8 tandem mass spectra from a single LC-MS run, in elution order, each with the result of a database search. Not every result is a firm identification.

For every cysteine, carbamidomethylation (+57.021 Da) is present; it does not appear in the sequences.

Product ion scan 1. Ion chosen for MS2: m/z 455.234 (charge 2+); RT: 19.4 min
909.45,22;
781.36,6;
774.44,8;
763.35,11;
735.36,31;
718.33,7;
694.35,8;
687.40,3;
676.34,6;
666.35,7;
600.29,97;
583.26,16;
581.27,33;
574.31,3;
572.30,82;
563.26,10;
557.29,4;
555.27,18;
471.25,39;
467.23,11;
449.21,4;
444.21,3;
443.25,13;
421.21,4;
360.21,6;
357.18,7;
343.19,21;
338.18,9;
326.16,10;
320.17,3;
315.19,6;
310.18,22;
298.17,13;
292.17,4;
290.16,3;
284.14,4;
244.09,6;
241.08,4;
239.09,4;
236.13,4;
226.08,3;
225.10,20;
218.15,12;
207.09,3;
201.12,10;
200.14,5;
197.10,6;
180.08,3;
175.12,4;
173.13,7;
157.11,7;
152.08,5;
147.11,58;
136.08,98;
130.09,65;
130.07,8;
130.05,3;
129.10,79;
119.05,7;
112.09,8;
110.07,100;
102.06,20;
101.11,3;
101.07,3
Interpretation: LEEVEYK [0.35]
Peaks accounted for: 101.11 (K immonium), 102.06 (E immonium), 129.10 (y1-H2O), 130.09 (y1-NH3), 136.08 (Y immonium), 147.11 (y1), 292.17 (y2-H2O), 310.18 (y2), 421.21 (y3-H2O), 443.25 (a4), 471.25 (b4), 572.30 (a5), 600.29 (b5), 735.36 (a6), 763.35 (b6), 909.45 (parent)

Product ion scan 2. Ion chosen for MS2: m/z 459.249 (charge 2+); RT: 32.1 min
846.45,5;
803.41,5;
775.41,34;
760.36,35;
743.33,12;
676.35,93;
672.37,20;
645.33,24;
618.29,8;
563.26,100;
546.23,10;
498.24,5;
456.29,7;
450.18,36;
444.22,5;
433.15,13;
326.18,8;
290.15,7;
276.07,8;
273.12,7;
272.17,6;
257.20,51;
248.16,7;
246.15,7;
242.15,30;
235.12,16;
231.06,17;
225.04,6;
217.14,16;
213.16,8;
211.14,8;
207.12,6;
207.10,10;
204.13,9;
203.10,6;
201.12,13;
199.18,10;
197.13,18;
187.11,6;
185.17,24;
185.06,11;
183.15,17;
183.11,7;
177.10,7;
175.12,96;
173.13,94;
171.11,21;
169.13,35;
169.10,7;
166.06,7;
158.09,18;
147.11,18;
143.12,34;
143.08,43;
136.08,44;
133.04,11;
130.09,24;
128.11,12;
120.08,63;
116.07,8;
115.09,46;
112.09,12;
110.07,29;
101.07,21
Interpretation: AAVLLCDR [0.99]
Molecular formula: C38H68N12O12S
Order not shown by the fragments: none
Peaks accounted for: 112.09 (R-NH3 immonium), 115.09 (a2), 133.04 (C(cam) immonium), 143.08 (b2), 158.09 (y1-NH3), 175.12 (y1), 242.15 (b3), 273.12 (y2-NH3), 290.15 (y2), 433.15 (y3-NH3), 450.18 (y3), 546.23 (y4-NH3), 563.26 (y4), 676.35 (y5), 775.41 (y6), 846.45 (y7)

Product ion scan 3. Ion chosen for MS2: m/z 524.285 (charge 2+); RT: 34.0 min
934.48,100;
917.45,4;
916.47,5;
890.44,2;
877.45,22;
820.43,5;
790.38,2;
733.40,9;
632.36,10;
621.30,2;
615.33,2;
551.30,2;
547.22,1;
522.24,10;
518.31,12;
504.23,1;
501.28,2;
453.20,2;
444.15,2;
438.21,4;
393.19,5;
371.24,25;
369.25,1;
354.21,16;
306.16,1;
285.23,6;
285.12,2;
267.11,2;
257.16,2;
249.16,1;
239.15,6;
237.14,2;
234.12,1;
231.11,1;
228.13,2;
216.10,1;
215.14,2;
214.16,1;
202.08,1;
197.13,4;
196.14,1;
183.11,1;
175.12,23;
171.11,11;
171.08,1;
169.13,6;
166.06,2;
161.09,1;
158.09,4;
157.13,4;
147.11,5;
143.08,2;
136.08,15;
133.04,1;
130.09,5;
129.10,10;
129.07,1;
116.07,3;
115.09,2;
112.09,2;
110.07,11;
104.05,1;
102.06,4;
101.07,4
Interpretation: IGGSTNFPVR [0.99]
Molecular formula: C46H74N14O14
Order not shown by the fragments: P8-V9
Peaks accounted for: 112.09 (R-NH3 immonium), 158.09 (y1-NH3), 169.13 (PV-CO internal), 171.11 (b2), 175.12 (y1), 197.13 (PV internal), 202.08 (GGS internal), 216.10 (TN internal), 228.13 (b3), 257.16 (y2-NH3), 354.21 (y3-NH3), 371.24 (y3), 501.28 (y4-NH3), 518.31 (y4), 615.33 (y5-NH3), 632.36 (y5), 733.40 (y6), 820.43 (y7), 877.45 (y8), 916.47 (y9-H2O), 917.45 (y9-NH3), 934.48 (y9)

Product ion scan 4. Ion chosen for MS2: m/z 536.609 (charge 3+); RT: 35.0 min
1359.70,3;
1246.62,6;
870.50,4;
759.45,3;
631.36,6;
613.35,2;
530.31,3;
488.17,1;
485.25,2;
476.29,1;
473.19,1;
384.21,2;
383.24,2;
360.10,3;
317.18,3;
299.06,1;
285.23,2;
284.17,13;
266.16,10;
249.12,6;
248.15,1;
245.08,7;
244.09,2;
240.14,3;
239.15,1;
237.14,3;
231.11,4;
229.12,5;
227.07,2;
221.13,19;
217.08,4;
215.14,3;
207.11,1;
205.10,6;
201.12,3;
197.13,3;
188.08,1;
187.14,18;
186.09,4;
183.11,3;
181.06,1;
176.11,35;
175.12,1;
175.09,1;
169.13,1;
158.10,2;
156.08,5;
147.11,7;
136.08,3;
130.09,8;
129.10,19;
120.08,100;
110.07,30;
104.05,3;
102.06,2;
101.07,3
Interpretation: FTLDEDQKTFVHK [0.99]
Molecular formula: C73H110N18O23
Order not shown by the fragments: F1-T2, D4-Q7
Peaks accounted for: 101.07 (Q immonium), 102.06 (E immonium), 110.07 (H immonium), 120.08 (F immonium), 129.10 (y1-H2O), 130.09 (y1-NH3), 147.11 (y1), 187.14 (TL-CO internal), 197.13 (TL-H2O internal), 201.12 (LD-CO internal), 215.14 (TL internal), 217.08 (DE-CO internal), 221.13 (a2), 227.07 (DE-H2O internal), 229.12 (LD internal), 231.11 (b2-H2O), 237.14 (VH internal), 244.09 (DQ internal), 245.08 (DE internal), 249.12 (b2), 266.16 (y2-H2O), 284.17 (y2), 360.10 (DED internal), 383.24 (y3), 384.21 (FVH internal), 473.19 (LDED internal), 476.29 (KTFV internal), 485.25 (TFVH internal), 530.31 (y4), 613.35 (y5-H2O), 631.36 (y5), 759.45 (y6), 870.50 (y7-NH3), 1246.62 (y10), 1359.70 (y11)

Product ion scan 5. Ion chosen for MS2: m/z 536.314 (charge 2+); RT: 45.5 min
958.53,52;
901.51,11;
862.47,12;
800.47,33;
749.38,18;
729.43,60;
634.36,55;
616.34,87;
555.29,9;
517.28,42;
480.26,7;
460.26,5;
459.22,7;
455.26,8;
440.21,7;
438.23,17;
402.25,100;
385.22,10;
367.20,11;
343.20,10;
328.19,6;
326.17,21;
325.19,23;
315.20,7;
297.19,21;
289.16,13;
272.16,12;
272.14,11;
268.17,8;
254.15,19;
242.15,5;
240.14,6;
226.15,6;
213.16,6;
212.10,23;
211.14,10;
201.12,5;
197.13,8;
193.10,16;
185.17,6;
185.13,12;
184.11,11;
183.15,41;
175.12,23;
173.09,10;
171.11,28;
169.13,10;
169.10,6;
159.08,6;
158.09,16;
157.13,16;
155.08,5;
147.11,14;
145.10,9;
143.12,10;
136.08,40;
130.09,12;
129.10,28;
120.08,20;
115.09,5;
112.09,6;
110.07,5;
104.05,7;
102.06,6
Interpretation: IGTAIVDLGGR [0.99]
Molecular formula: C46H82N14O15
Order not shown by the fragments: none
Peaks accounted for: 112.09 (R-NH3 immonium), 143.12 (a2), 145.10 (TA-CO internal), 155.08 (TA-H2O internal), 157.13 (AI-CO internal), 158.09 (y1-NH3), 159.08 (GT internal), 171.11 (b2), 173.09 (TA internal), 175.12 (y1), 185.13 (AI internal), 185.17 (IV-CO internal), 213.16 (IV internal), 254.15 (b3-H2O), 272.14 (y3-NH3), 272.16 (b3), 289.16 (y3), 315.20 (a4), 325.19 (b4-H2O), 328.19 (IVD internal), 343.20 (b4), 385.22 (y4-NH3), 402.25 (y4), 517.28 (y5), 616.34 (y6), 729.43 (y7), 800.47 (y8), 901.51 (y9), 958.53 (y10)

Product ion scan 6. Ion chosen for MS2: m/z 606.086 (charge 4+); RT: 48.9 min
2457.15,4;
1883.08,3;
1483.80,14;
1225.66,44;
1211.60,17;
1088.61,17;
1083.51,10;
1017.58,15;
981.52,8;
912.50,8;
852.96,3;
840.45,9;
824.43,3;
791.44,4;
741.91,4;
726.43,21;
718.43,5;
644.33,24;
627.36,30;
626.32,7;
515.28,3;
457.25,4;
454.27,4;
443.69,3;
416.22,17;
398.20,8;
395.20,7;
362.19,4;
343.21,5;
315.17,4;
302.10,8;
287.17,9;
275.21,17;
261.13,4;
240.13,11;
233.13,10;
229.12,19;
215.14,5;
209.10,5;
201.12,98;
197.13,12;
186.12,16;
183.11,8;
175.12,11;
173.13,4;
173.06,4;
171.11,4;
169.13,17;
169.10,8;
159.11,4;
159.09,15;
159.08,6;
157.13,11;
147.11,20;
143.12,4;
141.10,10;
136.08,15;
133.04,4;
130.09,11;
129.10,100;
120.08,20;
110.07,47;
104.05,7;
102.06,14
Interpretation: DLTGKEPVVSAVHAGLECGLIKK [0.99]
Molecular formula: C106H181N29O33S
Order not shown by the fragments: D1-L2, T3-K5, P7-V8, S10-V12, G15-E17, C18-I21
Peaks accounted for: 102.06 (E immonium), 110.07 (H immonium), 129.10 (y1-H2O), 130.09 (y1-NH3), 133.04 (C(cam) immonium), 143.12 (AV-CO internal), 147.11 (y1), 159.08 (TG internal), 169.13 (PV-CO internal), 171.11 (AV internal), 186.12 (GK internal), 197.13 (PV internal), 201.12 (a2), 209.10 (HA internal), 215.14 (LT internal), 229.12 (b2), 275.21 (y2), 287.17 (TGK internal), 315.17 (GKE internal), 362.19 (b7-H2O^2+), 395.20 (SAVH internal), 416.22 (TGKE internal), 454.27 (KEPV internal), 515.28 (b5), 626.32 (b6-H2O), 644.33 (b6), 718.43 (y6), 741.91 (y14^2+), 791.44 (y15^2+), 840.45 (b8), 1017.58 (y9), 1088.61 (y10), 1225.66 (y11)

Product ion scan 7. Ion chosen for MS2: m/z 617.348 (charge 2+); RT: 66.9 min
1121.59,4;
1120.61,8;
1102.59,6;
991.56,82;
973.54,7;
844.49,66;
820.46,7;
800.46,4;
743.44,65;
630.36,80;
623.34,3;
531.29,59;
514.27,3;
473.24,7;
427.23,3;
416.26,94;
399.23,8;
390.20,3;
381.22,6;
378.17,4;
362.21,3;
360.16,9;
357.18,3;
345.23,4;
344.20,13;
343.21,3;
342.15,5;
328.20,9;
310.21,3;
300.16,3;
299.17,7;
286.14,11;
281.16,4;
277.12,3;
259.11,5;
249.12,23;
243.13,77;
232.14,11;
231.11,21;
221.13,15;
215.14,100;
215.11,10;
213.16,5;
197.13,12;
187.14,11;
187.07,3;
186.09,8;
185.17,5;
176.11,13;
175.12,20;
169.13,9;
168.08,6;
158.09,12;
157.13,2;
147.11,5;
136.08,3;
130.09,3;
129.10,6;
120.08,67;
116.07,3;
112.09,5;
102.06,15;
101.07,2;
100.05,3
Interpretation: LEFTLVDALGR [0.99]
Molecular formula: C56H92N14O17
Order not shown by the fragments: none
Peaks accounted for: 102.06 (E immonium), 112.09 (R-NH3 immonium), 120.08 (F immonium), 158.09 (y1-NH3), 175.12 (y1), 185.17 (LV-CO internal), 187.07 (DA internal), 213.16 (LV internal), 215.11 (y2-NH3), 215.14 (a2), 221.13 (FT-CO internal), 231.11 (FT-H2O internal), 232.14 (y2), 243.13 (b2), 249.12 (FT internal), 259.11 (EF-H2O internal), 277.12 (EF internal), 286.14 (VDA internal), 300.16 (DAL internal), 328.20 (y3-NH3), 345.23 (y3), 357.18 (DALG internal), 360.16 (EFT-H2O internal), 362.21 (a3), 378.17 (EFT internal), 390.20 (b3), 399.23 (LVDA internal), 416.26 (y4), 473.24 (b4-H2O), 514.27 (y5-NH3), 531.29 (y5), 630.36 (y6), 743.44 (y7), 844.49 (y8), 973.54 (y9-H2O), 991.56 (y9), 1102.59 (y10-H2O), 1120.61 (y10)

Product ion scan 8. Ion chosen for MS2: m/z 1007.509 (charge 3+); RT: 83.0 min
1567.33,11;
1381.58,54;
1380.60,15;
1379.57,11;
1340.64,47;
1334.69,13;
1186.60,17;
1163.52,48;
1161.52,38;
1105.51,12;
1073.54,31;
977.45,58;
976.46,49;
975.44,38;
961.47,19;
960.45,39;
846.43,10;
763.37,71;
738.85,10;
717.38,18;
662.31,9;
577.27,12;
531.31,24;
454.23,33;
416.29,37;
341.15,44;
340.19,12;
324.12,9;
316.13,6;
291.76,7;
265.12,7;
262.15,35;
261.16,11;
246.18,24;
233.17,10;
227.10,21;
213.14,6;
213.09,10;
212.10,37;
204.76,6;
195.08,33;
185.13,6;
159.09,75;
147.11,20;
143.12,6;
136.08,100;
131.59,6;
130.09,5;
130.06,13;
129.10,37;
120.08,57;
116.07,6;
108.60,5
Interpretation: NPELLTDKAENDYALFLLNEADDGLVK [0.90]
Molecular formula: C134H210N32O47
Order not shown by the fragments: N1-P2, L5-D12, Y13-L17, L18-N19, A21-D22, G24-L25
Peaks accounted for: 120.08 (F immonium), 129.10 (y1-H2O), 130.09 (y1-NH3), 136.08 (Y immonium), 147.11 (y1), 185.13 (AL internal), 195.08 (b2-NH3), 212.10 (b2), 227.10 (PE internal), 233.17 (LF-CO internal), 246.18 (y2), 261.16 (LF internal), 324.12 (b3-NH3), 340.19 (PEL internal), 341.15 (b3), 416.29 (y4), 454.23 (b4), 531.31 (y5), 662.31 (b12-NH3^2+), 717.38 (y7), 846.43 (y8), 1073.54 (y10), 1340.64 (b12)

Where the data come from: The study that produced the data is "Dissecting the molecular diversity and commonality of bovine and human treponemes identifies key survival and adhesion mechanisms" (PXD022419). Experimental condition: material: cell pellet. Digestion: trypsin. Tandem mass spectra were obtained on Q Exactive.